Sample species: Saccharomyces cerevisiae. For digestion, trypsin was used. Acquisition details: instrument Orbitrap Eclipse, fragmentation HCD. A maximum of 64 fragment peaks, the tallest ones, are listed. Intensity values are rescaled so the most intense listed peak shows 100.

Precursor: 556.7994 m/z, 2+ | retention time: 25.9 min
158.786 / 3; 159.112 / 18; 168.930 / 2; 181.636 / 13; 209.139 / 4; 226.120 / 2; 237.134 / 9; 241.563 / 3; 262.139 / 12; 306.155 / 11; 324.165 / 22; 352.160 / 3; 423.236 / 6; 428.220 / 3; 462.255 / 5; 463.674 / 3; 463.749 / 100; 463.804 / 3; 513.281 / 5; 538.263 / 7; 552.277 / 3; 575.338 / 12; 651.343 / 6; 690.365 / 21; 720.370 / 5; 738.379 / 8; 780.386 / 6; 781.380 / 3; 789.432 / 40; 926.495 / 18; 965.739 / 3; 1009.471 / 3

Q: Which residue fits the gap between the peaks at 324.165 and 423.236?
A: It works out to 99.071, which fits valine (V) (residue mass 99.068).

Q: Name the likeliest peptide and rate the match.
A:
#1 SVHVDLSLDK (0.99)

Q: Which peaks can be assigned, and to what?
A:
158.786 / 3 none; 159.112 / 18 a2; 168.930 / 2 none; 181.636 / 13 none; 209.139 / 4 int(VH-CO); 226.120 / 2 none; 237.134 / 9 int(VH); 241.563 / 3 none; 262.139 / 12 y2; 306.155 / 11 b3-H2O; 324.165 / 22 b3; 352.160 / 3 int(HVD); 423.236 / 6 b4; 428.220 / 3 none; 462.255 / 5 y4; 463.674 / 3 none; 463.749 / 100 y8++; 463.804 / 3 none; 513.281 / 5 y9++; 538.263 / 7 b5; 552.277 / 3 none; 575.338 / 12 y5; 651.343 / 6 b6; 690.365 / 21 y6; 720.370 / 5 b7-H2O; 738.379 / 8 b7; 780.386 / 6 none; 781.380 / 3 none; 789.432 / 40 y7; 926.495 / 18 y8; 965.739 / 3 none; 1009.471 / 3 none

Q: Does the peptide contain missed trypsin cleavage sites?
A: No missed cleavages.

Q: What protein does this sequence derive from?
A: Aldehyde dehydrogenase [NAD(P)+] 2 (ALD3, P54114), residues 497 to 506.